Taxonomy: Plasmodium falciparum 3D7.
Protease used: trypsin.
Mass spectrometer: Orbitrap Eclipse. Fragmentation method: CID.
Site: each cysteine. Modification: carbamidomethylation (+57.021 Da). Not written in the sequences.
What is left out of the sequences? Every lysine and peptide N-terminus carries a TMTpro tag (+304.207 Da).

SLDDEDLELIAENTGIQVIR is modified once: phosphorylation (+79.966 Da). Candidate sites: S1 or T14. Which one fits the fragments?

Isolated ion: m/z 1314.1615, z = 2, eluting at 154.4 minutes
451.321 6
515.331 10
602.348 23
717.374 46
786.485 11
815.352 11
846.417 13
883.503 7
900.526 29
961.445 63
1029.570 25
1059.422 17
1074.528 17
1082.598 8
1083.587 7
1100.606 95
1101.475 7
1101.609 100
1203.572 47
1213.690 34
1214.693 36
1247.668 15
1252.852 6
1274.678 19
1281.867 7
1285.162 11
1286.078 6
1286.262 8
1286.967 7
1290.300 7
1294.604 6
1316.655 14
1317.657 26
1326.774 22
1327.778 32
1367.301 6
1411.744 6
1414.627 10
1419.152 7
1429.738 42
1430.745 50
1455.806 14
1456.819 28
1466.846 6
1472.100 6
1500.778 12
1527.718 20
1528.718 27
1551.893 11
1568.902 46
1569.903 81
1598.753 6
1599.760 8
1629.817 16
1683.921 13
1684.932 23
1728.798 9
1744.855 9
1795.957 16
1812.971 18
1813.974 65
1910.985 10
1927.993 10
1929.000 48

The peptide is S(+79.97)LDDEDLELIAENTGIQVIR; the site is S1. Looking at y10 at 1100.606, y11 at 1213.690 and y14 at 1568.902, the match is with S1, not with T14.

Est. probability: 99%
Assigned peaks:
515.33	y4
602.35	b3-H3PO4
717.37	b4-H3PO4
786.49	y7
815.35	b4
846.42	b5-H3PO4
883.50	y8-NH3
900.53	y8
961.45	b6-H3PO4
1029.57	y9
1059.42	b6
1074.53	b7-H3PO4
1082.60	y10-H2O
1083.59	y10-NH3
1100.61	y10
1101.61	y10 isotope
1203.57	b8-H3PO4
1213.69	y11
1214.69	y11 isotope
1316.66	b9-H3PO4
1326.77	y12
1327.78	y12 isotope
1414.63	b9
1429.74	b10-H3PO4
1430.75	b10-H3PO4 isotope
1455.81	y13
1500.78	b11-H3PO4
1527.72	b10
1528.72	b10 isotope
1568.90	y14
1569.90	y14 isotope
1598.75	b11
1599.76	b11 isotope
1629.82	b12-H3PO4
1683.92	y15
1684.93	y15 isotope
1795.96	y16-NH3
1812.97	y16
1910.99	y17-NH3
1927.99	y17